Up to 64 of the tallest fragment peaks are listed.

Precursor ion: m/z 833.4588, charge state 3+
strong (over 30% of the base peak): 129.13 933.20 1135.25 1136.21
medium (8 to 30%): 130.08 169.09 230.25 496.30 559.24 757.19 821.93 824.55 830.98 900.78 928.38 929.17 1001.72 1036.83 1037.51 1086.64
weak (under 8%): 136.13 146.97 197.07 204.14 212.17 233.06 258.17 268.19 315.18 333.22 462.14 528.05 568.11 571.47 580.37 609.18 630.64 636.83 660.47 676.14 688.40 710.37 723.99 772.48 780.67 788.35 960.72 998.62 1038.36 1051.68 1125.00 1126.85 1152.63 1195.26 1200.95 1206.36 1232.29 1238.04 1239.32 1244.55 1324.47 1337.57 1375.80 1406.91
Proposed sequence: TKPVAGNLRPEEALQALTIYEGK [confident, 99%]
PTMs: none
Molecular formula: C111H184N30O35
Calculated monoisotopic mass: 2497.3540 Da
Share of listed intensity explained: 45%
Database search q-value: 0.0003
Residues the ladder does not order: T1-K2, G6-L17
Assigned peaks: {"y(1)+": 146.97, "y(2)+": 204.14, "y(3)+": 333.22, "y(4)+": 496.30, "y(5)+": 609.18, "y(6)+": 710.37, "y(18)++": 1001.72, "y(19)++": 1037.51, "y(20)++": 1086.64, "y(21)++": 1135.25, "y(21)+++": 757.19, "b(2)+": 230.25, "y(1)-H2O+": 129.13, "y(3)-H2O+": 315.18, "b(2)-H2O+": 212.17, "b(16)+++ or y(10)-H2O++": 559.24, "Imm-Y": 136.13}

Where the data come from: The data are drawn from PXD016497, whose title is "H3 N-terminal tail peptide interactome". Species: Xenopus laevis. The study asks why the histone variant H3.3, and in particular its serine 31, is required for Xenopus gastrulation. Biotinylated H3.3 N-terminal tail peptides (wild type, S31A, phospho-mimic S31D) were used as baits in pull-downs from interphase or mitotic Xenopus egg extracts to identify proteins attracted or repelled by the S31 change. Streptavidin beads carrying biotinylated H3.3 tail peptides incubated with interphase or mitotic egg extracts, washed, on-bead trypsin/LysC digestion, C18 StageTip desalting; RSLCnano nanoLC coupled to an Orbitrap Fusion Tribrid; Sequest HF search (Proteome Discoverer). For digestion, trypsin was used. Fragmented using HCD. Fragment tolerance: 0.5 m/z.